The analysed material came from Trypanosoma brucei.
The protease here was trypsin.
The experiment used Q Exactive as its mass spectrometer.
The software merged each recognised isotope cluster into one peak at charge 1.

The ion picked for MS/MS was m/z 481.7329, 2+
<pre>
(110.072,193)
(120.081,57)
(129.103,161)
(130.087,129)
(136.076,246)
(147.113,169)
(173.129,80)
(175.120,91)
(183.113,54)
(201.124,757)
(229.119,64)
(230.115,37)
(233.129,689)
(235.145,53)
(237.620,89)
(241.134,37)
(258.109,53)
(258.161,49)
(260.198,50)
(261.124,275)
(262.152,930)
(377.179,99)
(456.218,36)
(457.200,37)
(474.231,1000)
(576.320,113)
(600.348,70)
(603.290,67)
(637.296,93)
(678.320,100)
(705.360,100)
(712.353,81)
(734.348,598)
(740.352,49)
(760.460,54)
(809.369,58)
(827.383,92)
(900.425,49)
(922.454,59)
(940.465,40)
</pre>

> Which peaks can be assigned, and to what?
175.12 -> y1, 262.15 -> y2, 377.18 -> y3, 474.23 -> y4, 237.62 -> y4++, 637.30 -> y5, 734.35 -> y6, 229.12 -> b2, 456.22 -> y4-H2O, 201.12 -> a2, 233.13 -> int PY-CO, 261.12 -> int PY, 136.08 -> Imm-Y

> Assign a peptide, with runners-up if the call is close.
#1 DLPYPN[Deamidated]SR, very high, 99%

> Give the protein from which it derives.
Phosphatase-like protein, putative (TB927.1.3200, Q4GYQ3), residues 134 to 141.